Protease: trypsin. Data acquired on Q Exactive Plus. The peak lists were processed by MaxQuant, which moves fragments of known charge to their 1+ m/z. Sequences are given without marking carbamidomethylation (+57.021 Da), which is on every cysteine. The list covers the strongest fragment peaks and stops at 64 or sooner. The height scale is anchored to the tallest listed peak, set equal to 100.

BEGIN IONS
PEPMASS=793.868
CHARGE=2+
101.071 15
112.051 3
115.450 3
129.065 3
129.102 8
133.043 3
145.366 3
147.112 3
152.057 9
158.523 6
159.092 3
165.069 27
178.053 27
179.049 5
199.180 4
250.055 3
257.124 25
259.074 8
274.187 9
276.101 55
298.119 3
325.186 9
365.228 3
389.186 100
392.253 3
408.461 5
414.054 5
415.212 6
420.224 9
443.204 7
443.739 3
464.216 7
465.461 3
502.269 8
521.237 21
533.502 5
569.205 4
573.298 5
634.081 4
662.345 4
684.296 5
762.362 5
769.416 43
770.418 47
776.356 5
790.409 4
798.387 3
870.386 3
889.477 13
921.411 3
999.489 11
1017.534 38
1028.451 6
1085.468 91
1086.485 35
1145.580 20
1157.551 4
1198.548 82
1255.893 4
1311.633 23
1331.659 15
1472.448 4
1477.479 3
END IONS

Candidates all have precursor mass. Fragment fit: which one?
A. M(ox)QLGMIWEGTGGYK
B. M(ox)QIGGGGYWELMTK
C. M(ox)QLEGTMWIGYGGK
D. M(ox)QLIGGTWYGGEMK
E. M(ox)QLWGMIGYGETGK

Answer: D
The number of matched b and y ions is 5 for A, 5 for B, 5 for C, 12 for D and 5 for E.

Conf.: 99%
Fragment ions: Imm-Q at 101.071, y(1)-H2O at 129.102, y(1) at 147.112, Imm-W at 159.092, b(2)-NH3 at 259.074, b(2) at 276.101, b(3)-CH4SO at 325.186, b(3) at 389.186, y(4) at 464.216, b(4) at 502.269, y(5) at 521.237, y(6) at 684.296, y(7) at 870.386, y(9) at 1028.451, y(10) at 1085.468, y(11) at 1198.548, y(12) at 1311.633